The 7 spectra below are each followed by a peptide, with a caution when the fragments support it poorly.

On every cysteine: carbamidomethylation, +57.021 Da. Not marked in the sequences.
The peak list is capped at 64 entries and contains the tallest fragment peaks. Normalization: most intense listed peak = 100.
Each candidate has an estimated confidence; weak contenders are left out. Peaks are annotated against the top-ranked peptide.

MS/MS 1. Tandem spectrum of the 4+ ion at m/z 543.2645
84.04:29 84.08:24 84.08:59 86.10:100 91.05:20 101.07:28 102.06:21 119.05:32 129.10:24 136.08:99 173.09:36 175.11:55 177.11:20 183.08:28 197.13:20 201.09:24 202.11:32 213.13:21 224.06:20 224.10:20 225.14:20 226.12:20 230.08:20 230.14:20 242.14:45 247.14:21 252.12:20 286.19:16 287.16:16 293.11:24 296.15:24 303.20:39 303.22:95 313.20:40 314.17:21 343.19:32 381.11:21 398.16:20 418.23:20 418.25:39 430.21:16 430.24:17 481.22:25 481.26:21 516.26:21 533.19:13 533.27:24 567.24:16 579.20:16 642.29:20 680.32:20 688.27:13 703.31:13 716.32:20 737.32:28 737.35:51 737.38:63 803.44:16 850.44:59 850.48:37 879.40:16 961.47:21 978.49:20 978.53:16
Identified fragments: 303.22 (y2), 418.25 (y3), 533.27 (y4), 680.32 (y5), 737.35 (y6), 850.44 (y7), 978.49 (y8), 716.32 (b7), 879.40 (b8), 286.19 (y2-NH3), 961.47 (y8-NH3), 642.29 (b6-NH3), 314.17 (internal EAI), 84.04 (imm E-H2O), 86.10 (imm L/I), 136.08 (imm Y)
Peptide: KTAENDGYEAIQLGFDDKR
How sure: 0.99

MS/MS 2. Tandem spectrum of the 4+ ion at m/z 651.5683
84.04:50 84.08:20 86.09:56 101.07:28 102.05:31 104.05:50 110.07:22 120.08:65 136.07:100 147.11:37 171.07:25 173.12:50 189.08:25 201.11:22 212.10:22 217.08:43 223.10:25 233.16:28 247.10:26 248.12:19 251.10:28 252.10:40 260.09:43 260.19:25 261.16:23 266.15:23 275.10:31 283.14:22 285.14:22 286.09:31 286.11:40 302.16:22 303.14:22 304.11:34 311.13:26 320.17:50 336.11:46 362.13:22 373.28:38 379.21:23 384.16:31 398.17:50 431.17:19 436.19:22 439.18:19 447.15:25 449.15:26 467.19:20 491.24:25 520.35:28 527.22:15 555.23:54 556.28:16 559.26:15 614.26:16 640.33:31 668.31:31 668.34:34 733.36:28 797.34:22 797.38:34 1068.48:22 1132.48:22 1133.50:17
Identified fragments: 373.28 (y3), 520.35 (y4), 384.16 (b3), 555.23 (b5), 668.31 (b6), 797.34 (b7), 1132.48 (b10), 733.36 (b7-CH4SO), 84.04 (imm E-H2O), 84.08 (imm K-NH3), 110.07 (imm H), 120.08 (imm F)
Peptide: M(ox)VHNGIEYGDMQLISESYFILK
How sure: 0.90

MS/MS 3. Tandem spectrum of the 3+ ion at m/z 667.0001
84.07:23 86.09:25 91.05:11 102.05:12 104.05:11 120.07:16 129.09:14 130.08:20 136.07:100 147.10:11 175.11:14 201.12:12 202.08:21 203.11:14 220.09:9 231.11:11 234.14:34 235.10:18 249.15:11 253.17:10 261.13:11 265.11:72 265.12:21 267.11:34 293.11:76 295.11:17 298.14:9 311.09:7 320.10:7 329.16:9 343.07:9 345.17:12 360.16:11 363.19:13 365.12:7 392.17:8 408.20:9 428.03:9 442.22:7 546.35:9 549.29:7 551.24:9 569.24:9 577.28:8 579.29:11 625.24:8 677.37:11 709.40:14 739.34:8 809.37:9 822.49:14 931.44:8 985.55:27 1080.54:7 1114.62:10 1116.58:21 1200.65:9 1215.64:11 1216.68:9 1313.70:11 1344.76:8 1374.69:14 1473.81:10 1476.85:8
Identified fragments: 234.14 (y2), 363.19 (y3), 931.44 (y8), 1313.70 (y11), 345.17 (y3-H2O)
Peptide: YEVMYIIRPNIDEESK
How sure: 0.90

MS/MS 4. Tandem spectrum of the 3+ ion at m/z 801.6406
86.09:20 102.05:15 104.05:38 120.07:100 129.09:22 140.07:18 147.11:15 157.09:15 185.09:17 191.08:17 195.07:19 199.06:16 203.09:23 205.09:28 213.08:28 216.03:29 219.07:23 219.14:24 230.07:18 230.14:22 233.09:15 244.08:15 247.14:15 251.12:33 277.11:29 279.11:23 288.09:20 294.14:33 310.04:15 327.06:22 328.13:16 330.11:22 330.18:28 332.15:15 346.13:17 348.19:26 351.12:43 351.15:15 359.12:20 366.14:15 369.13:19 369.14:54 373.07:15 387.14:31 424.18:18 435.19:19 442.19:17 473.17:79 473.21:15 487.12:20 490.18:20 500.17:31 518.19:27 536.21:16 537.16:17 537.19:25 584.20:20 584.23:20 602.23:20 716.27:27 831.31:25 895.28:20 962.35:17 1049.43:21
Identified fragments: 537.19 (y3), 895.28 (y6), 536.21 (b5), 716.27 (y5-CH4SO), 518.19 (b5-H2O)
Peptide: ETSSMFVTMFESMDNEY(ph)M(ox)K
How sure: 0.55

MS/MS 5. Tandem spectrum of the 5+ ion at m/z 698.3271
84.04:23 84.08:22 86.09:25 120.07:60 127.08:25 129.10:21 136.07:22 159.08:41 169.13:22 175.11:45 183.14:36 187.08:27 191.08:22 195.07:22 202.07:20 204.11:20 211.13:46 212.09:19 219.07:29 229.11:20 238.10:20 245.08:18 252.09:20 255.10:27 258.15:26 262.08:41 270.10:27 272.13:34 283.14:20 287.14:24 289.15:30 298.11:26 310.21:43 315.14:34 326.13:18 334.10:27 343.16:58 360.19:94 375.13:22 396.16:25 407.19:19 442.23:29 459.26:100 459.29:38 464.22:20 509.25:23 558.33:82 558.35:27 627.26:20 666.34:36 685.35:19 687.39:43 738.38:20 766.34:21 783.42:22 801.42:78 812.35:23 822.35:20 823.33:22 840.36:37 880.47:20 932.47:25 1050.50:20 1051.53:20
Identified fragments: 360.19 (y3), 459.26 (y4), 558.33 (y5), 687.39 (y6), 801.42 (y7), 932.47 (y8), 812.35 (y14²⁺), 464.22 (b4), 840.36 (b7), 1050.50 (b9), 442.23 (y4-NH3), 783.42 (y7-H2O), 822.35 (b7-H2O), 823.33 (b7-NH3), 287.14 (internal QTG), 343.16 (internal NEV)
Peptide: GKYDDNFPLVVWQTGSGTQSNM(ox)NMNEVVANR
How sure: 0.85
Runners-up: GKYDDNFPLVVWQTGSGTQSNMNM(ox)NEVVANR, probability 0.05
These differ only in where the modification sits.

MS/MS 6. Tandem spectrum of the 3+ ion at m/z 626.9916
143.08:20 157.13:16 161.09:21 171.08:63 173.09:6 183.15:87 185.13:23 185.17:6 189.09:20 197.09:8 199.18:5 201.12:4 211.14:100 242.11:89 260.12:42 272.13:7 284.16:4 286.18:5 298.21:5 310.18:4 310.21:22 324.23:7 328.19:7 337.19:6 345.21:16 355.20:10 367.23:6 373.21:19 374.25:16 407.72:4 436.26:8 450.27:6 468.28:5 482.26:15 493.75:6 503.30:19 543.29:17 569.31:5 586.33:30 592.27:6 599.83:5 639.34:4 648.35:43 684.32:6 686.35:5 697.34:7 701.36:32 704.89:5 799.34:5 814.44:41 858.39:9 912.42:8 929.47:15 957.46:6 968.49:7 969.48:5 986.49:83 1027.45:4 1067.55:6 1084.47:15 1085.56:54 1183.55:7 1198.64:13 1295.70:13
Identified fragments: 374.25 (y3), 503.30 (y4), 799.34 (y6), 912.42 (y7), 1027.45 (y8), 1084.47 (y9), 1183.55 (y10), 592.27 (y10²⁺), 697.34 (y12²⁺), 189.09 (b2), 260.12 (b3), 373.21 (b4), 201.12 (y2-NH3), 586.33 (y5-H3PO4), 701.36 (y6-H3PO4), 814.44 (y7-H3PO4), 407.72 (y7-H3PO4²⁺), 929.47 (y8-H3PO4), 986.49 (y9-H3PO4), 493.75 (y9-H3PO4²⁺), 1085.56 (y10-H3PO4), 543.29 (y10-H3PO4²⁺), 1198.64 (y11-H3PO4), 599.83 (y11-H3PO4²⁺), 1295.70 (y12-H3PO4), 648.35 (y12-H3PO4²⁺), 704.89 (y13-H3PO4²⁺), 171.08 (b2-H2O), 242.11 (b3-H2O), 355.20 (b4-H2O), 468.28 (b5-H2O), 161.09 (a2), 345.21 (a4), 157.13 (internal AL-CO), 173.09 (internal TA), 183.15 (internal LP-CO), 185.13 (internal AL), 211.14 (internal LP), 272.13 (internal VGD), 286.18 (internal TAL), 298.21 (internal ALL), 310.21 (internal PLV), 324.23 (internal LLP), 367.23 (internal PLVG), 482.26 (internal PLVGD)
Peptide: STALLPLVGDIDT(ph)ERAK
How sure: 0.99

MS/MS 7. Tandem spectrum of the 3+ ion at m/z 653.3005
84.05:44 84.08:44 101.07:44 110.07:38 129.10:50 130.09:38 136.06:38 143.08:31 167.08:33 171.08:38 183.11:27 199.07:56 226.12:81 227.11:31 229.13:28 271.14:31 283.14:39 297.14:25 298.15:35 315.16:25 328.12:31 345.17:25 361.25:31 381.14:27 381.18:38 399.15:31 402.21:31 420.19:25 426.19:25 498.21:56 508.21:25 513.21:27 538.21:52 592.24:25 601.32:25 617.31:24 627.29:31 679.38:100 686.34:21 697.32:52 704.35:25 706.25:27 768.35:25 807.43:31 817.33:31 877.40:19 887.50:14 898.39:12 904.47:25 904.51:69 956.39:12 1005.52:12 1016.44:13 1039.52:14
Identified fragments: 361.25 (y3), 679.38 (y6), 807.43 (y7), 1005.52 (y9), 143.08 (b2), 271.14 (b3), 129.10 (y1-H2O), 130.09 (y1-NH3), 697.32 (b7-H3PO4), 768.35 (b8-H3PO4), 84.08 (imm K-NH3)
Peptide: AAQVS(ph)EEASTPQGFNTLK
How sure: 0.40
Runners-up: AAQVSEEAST(ph)PQGFNTLK, probability 0.35; AAQVSEEAS(ph)TPQGFNTLK, probability 0.15
These differ only in where the modification sits.

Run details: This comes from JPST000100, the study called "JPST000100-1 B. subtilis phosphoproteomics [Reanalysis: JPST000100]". Sample organism: Bacillus subtilis. Digestion of the proteins employed trypsin. The instrument was TripleTOF 5600.